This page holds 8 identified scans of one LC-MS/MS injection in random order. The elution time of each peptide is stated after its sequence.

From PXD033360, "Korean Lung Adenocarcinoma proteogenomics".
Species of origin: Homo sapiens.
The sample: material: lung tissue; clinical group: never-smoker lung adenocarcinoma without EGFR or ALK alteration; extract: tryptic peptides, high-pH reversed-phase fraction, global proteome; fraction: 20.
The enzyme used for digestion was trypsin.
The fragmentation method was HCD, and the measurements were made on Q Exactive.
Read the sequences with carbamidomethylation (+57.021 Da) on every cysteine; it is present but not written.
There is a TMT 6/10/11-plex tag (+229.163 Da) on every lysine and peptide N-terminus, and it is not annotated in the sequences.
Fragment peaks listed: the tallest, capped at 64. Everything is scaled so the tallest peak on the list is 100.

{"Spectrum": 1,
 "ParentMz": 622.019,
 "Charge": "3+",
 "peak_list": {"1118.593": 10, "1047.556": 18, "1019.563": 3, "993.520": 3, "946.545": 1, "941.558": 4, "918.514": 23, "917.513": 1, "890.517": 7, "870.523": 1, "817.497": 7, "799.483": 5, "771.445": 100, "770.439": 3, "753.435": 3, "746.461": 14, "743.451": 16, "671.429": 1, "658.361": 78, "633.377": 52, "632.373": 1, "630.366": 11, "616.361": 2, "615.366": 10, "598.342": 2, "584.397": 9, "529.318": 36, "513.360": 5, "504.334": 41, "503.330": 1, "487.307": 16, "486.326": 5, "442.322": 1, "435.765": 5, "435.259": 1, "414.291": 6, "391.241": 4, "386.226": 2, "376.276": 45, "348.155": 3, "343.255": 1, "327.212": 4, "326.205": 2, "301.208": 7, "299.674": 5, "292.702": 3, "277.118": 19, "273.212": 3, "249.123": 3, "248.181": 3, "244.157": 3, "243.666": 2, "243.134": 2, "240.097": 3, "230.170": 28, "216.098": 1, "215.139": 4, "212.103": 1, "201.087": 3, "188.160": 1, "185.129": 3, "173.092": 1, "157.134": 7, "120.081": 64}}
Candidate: ALDELFEAIEQK [confident]
Peaks accounted for: 376.276 -> y1 +K | 504.334 -> y2 +Q | 633.377 -> y3 +E | 746.461 -> y4 +I | 817.497 -> y5 +A | 946.545 -> y6 +E | 301.208 -> b1 +A | 414.291 -> b2 +L | 529.318 -> b3 +D | 658.361 -> b4 +E | 771.445 -> b5 +L | 918.514 -> b6 +F | 1047.556 -> b7 +E | 1118.593 -> b8 +A | 486.326 -> y2-H2O | 487.307 -> y2-NH3 | 244.157 -> y2-NH3²⁺ | 615.366 -> y3-H2O | 799.483 -> y5-H2O | 753.435 -> b5-H2O | 273.212 -> a1 | 630.366 -> a4 | 743.451 -> a5 | 890.517 -> a6 | 1019.563 -> a7 | 157.134 -> AI-CO internal | 173.092 -> EA-CO internal | 185.129 -> AI internal | 201.087 -> EA internal | 215.139 -> EL-CO internal | 243.134 -> EL internal | 249.123 -> FE-CO internal | 277.118 -> FE internal | 348.155 -> FEA internal | 120.081 -> Imm-F | 230.170 -> intact tag
RT (min): 180.0

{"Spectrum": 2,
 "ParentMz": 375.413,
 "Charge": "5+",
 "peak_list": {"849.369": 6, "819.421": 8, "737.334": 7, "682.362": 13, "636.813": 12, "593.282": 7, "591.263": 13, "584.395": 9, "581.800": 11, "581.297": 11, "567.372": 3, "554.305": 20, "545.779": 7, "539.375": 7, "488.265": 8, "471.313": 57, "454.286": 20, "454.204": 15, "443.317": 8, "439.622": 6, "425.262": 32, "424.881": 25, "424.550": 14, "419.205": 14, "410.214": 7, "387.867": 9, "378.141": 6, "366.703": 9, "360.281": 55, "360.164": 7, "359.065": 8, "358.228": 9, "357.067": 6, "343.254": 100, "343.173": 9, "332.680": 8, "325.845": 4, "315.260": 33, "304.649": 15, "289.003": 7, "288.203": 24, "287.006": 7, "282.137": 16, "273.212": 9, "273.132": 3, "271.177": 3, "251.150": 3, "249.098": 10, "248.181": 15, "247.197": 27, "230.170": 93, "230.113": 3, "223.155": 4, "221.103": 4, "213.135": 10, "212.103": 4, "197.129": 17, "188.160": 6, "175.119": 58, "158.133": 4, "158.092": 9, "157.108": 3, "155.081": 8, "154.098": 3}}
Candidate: LQLQADRHQEHIR [confident]
Peaks accounted for: 175.119 -> y1 +R | 288.203 -> y2 +I | 425.262 -> y3 +H | 213.135 -> y3²⁺ | 554.305 -> y4 +E | 682.362 -> y5 +Q | 819.421 -> y6 +H | 410.214 -> y6²⁺ | 488.265 -> y7²⁺ +R | 325.845 -> y7³⁺ | 545.779 -> y8²⁺ +D | 581.297 -> y9²⁺ +A | 387.867 -> y9³⁺ | 343.254 -> b1 +L | 471.313 -> b2 +Q | 584.395 -> b3 +L | 157.108 -> y1-H2O | 158.092 -> y1-NH3 | 271.177 -> y2-NH3 | 332.680 -> y5-H2O²⁺ | 636.813 -> y10-NH3²⁺ | 454.286 -> b2-NH3 | 567.372 -> b3-NH3 | 315.260 -> a1 | 443.317 -> a2 | 223.155 -> HI-CO internal | 251.150 -> HI internal | 343.173 -> ADR internal | 230.170 -> intact tag | 581.800 -> y9²⁺ 13C
RT (min): 83.9

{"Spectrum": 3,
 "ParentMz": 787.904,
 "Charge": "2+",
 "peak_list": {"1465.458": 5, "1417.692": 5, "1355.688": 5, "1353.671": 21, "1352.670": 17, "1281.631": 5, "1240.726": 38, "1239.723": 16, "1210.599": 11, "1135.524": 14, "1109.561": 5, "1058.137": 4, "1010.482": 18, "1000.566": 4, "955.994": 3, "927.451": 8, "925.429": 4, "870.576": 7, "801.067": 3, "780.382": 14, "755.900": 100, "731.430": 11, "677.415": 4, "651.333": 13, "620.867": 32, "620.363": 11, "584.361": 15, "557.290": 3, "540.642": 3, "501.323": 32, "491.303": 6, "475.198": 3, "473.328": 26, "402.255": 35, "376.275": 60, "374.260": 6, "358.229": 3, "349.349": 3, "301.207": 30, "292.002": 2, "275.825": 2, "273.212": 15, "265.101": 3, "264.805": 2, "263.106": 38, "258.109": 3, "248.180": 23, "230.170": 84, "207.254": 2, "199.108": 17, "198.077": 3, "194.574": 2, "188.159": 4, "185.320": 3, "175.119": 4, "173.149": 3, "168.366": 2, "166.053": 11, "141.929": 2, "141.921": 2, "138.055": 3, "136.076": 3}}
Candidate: ATVM(ox)FECDK [confident]
Peaks accounted for: 376.275 -> y1 +K | 491.303 -> y2 +D | 651.333 -> y3 +C | 780.382 -> y4 +E | 927.451 -> y5 +F | 301.207 -> b1 +A | 402.255 -> b2 +T | 501.323 -> b3 +V | 1010.482 -> y6-CH4SO | 1210.599 -> y8-CH4SO | 584.361 -> b4-CH4SO | 731.430 -> b5-CH4SO | 1135.524 -> b8-CH4SO | 273.212 -> a1 | 374.260 -> a2 | 473.328 -> a3 | 755.900 -> parent-CH4SO²⁺ | 230.170 -> intact tag
RT (min): 122.2

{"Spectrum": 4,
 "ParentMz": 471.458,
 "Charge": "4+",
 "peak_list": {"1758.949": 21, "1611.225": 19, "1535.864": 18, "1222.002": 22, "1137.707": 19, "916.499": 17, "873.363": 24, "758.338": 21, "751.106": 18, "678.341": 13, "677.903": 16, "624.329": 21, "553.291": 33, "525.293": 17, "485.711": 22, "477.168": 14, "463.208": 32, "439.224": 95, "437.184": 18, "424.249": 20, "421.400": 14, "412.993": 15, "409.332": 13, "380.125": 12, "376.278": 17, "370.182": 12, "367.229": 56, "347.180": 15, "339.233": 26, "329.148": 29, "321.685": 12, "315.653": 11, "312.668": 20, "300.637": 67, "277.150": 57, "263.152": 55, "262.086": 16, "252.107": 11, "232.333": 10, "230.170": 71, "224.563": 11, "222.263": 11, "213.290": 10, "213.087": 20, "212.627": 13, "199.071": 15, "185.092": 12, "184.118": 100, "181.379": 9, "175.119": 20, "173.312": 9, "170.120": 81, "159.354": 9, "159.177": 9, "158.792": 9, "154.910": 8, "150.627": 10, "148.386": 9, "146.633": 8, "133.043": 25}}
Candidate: HGEACEPDTGHCQR [confident]
Peaks accounted for: 175.119 -> y1 +R | 463.208 -> y3 +CQ | 300.637 -> y4²⁺ +H | 329.148 -> y5²⁺ +G | 758.338 -> y6 +T | 873.363 -> y7 +D | 437.184 -> y7²⁺ | 485.711 -> y8²⁺ +P | 367.229 -> b1 +H | 184.118 -> b1²⁺ | 424.249 -> b2 +G | 212.627 -> b2²⁺ | 553.291 -> b3 +E | 277.150 -> b3²⁺ | 624.329 -> b4 +A | 312.668 -> b4²⁺ | 339.233 -> a1 | 525.293 -> a3 | 185.092 -> PD-CO internal | 213.087 -> PD internal | 133.043 -> Imm-C(cam) | 230.170 -> intact tag
RT (min): 56.6

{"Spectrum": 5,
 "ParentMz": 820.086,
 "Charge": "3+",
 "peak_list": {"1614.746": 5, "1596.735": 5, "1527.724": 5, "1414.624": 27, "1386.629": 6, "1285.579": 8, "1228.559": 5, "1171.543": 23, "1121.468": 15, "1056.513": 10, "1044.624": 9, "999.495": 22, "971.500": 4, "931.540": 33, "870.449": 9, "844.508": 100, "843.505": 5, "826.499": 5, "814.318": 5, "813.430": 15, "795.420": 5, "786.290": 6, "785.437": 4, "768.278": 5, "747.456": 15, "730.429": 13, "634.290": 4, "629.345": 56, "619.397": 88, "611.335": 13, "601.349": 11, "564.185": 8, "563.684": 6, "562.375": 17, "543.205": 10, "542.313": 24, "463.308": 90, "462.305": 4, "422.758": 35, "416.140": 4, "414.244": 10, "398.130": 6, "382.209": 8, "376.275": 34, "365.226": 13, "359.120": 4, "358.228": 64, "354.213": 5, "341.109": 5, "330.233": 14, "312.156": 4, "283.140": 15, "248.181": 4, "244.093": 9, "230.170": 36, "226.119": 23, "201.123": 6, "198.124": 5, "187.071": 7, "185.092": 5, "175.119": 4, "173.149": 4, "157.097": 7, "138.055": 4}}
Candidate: QPSSPSGEGDGGELSPQGVSK [confident]
Peaks accounted for: 376.275 -> y1 +K | 463.308 -> y2 +S | 562.375 -> y3 +V | 619.397 -> y4 +G | 747.456 -> y5 +Q | 844.508 -> y6 +P | 422.758 -> y6²⁺ | 931.540 -> y7 +S | 1044.624 -> y8 +L | 358.228 -> b1 +Q | 542.313 -> b3 +PS | 629.345 -> b4 +S | 813.430 -> b6 +PS | 870.449 -> b7 +G | 999.495 -> b8 +E | 1056.513 -> b9 +G | 1171.543 -> b10 +D | 1228.559 -> b11 +G | 1285.579 -> b12 +G | 1414.624 -> b13 +E | 1527.724 -> b14 +L | 1614.746 -> b15 +S | 730.429 -> y5-NH3 | 365.226 -> y5-H2O²⁺ | 826.499 -> y6-H2O | 414.244 -> y6-NH3²⁺ | 611.335 -> b4-H2O | 795.420 -> b6-H2O | 1596.735 -> b15-H2O | 330.233 -> a1 | 601.349 -> a4 | 785.437 -> a6 | 971.500 -> a8 | 1386.629 -> a13 | 157.097 -> GV internal | 185.092 -> PS internal | 187.071 -> GE internal | 198.124 -> PQ-CO internal | 201.123 -> LS internal | 226.119 -> PQ internal | 244.093 -> GEG internal | 283.140 -> PQG internal | 359.120 -> GEGD internal | 382.209 -> PQGV internal | 543.205 -> PSGEGD internal | 230.170 -> intact tag
RT (min): 116.1

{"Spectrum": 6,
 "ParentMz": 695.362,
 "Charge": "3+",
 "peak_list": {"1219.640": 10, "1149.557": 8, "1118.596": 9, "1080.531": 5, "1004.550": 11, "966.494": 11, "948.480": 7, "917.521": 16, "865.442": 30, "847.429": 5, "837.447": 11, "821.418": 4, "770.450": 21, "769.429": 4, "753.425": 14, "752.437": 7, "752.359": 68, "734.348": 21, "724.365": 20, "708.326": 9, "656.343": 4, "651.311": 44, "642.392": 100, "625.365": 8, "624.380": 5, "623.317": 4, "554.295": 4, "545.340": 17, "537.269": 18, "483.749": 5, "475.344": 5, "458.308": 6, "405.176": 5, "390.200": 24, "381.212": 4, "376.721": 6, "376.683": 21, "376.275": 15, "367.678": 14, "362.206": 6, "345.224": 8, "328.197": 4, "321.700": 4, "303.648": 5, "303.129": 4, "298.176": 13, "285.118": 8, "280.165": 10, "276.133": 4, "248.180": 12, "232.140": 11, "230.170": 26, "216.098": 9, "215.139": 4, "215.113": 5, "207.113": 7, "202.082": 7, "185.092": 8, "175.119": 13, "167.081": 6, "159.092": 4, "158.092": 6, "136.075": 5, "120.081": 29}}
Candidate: CFNTLTNSFQPSLLGR [confident]
Peaks accounted for: 175.119 -> y1 +R | 232.140 -> y2 +G | 345.224 -> y3 +L | 458.308 -> y4 +L | 545.340 -> y5 +S | 642.392 -> y6 +P | 321.700 -> y6²⁺ | 770.450 -> y7 +Q | 917.521 -> y8 +F | 1004.550 -> y9 +S | 1118.596 -> y10 +N | 1219.640 -> y11 +T | 390.200 -> b1 +C | 537.269 -> b2 +F | 651.311 -> b3 +N | 752.359 -> b4 +T | 865.442 -> b5 +L | 966.494 -> b6 +T | 1080.531 -> b7 +N | 158.092 -> y1-NH3 | 215.113 -> y2-NH3 | 328.197 -> y3-NH3 | 624.380 -> y6-H2O | 625.365 -> y6-NH3 | 752.437 -> y7-H2O | 753.425 -> y7-NH3 | 376.721 -> y7-H2O²⁺ | 734.348 -> b4-H2O | 847.429 -> b5-H2O | 948.480 -> b6-H2O | 1149.557 -> b8-H2O | 362.206 -> a1 | 623.317 -> a3 | 724.365 -> a4 | 837.447 -> a5 | 167.081 -> PS-H2O internal | 185.092 -> PS internal | 202.082 -> NS internal | 215.139 -> TL internal | 216.098 -> NT internal | 276.133 -> FQ internal | 280.165 -> PSL-H2O internal | 285.118 -> TNS-H2O internal | 298.176 -> PSL internal | 303.129 -> TNS internal | 120.081 -> Imm-F | 230.170 -> intact tag
RT (min): 163.6

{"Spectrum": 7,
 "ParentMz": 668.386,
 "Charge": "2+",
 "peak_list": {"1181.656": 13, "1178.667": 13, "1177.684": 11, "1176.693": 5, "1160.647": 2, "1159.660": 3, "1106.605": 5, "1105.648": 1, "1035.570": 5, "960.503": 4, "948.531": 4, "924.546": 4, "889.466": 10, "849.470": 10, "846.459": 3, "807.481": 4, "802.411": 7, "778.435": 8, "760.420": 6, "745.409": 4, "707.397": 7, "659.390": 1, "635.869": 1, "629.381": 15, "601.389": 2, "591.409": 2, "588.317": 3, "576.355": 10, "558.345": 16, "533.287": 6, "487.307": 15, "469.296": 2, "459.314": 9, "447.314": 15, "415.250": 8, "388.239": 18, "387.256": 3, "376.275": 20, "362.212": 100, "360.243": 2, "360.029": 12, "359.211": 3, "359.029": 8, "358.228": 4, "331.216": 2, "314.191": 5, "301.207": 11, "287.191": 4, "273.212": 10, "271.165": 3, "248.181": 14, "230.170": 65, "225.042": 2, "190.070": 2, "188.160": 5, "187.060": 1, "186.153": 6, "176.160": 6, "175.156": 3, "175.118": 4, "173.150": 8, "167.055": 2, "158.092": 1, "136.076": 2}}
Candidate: ASVAAMEAK [confident]
Peaks accounted for: 376.275 -> y1 +K | 447.314 -> y2 +A | 576.355 -> y3 +E | 707.397 -> y4 +M | 778.435 -> y5 +A | 849.470 -> y6 +A | 948.531 -> y7 +V | 1035.570 -> y8 +S | 301.207 -> b1 +A | 388.239 -> b2 +S | 487.307 -> b3 +V | 558.345 -> b4 +A | 629.381 -> b5 +A | 760.420 -> b6 +M | 889.466 -> b7 +E | 960.503 -> b8 +A | 469.296 -> b3-H2O | 273.212 -> a1 | 360.243 -> a2 | 459.314 -> a3 | 601.389 -> a5 | 659.390 -> parent-H2O²⁺ | 230.170 -> intact tag
RT (min): 116.4

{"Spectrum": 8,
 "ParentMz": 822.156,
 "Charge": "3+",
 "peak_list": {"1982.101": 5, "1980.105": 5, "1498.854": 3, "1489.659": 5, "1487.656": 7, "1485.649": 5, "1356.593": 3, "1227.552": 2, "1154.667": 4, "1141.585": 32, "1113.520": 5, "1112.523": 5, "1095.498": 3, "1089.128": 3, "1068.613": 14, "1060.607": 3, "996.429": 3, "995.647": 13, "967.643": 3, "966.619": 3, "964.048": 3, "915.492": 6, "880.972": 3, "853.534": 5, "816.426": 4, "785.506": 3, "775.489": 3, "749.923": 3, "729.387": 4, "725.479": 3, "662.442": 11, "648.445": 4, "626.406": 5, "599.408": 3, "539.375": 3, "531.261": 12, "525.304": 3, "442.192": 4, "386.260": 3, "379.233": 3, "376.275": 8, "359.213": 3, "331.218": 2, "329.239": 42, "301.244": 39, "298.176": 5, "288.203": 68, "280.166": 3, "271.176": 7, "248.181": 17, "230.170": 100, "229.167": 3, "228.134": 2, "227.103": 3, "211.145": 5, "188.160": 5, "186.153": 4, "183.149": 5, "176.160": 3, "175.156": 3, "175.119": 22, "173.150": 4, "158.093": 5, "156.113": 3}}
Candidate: VPLSVQLKPEVSPTQDIR [confident]
Peaks accounted for: 175.119 -> y1 +R | 288.203 -> y2 +I | 729.387 -> y6 | 816.426 -> y7 +S | 915.492 -> y8 +V | 1141.585 -> y10 +PE | 1498.854 -> y11 +K | 749.923 -> y11²⁺ | 1068.613 -> y17²⁺ | 329.239 -> b1 +V | 539.375 -> b3 +PL | 626.406 -> b4 +S | 725.479 -> b5 +V | 853.534 -> b6 +Q | 966.619 -> b7 +L | 662.442 -> b8²⁺ +K | 775.489 -> b10²⁺ +PE | 1089.128 -> b16²⁺ | 158.093 -> y1-NH3 | 271.176 -> y2-NH3 | 301.244 -> a1 | 183.149 -> PL-CO internal | 211.145 -> PL internal | 227.103 -> PE internal | 228.134 -> VQ internal | 280.166 -> PLS-H2O internal | 298.176 -> PLS internal | 442.192 -> PTQD internal | 525.304 -> PLSVQ internal | 599.408 -> QLK internal | 230.170 -> intact tag
RT (min): 149.2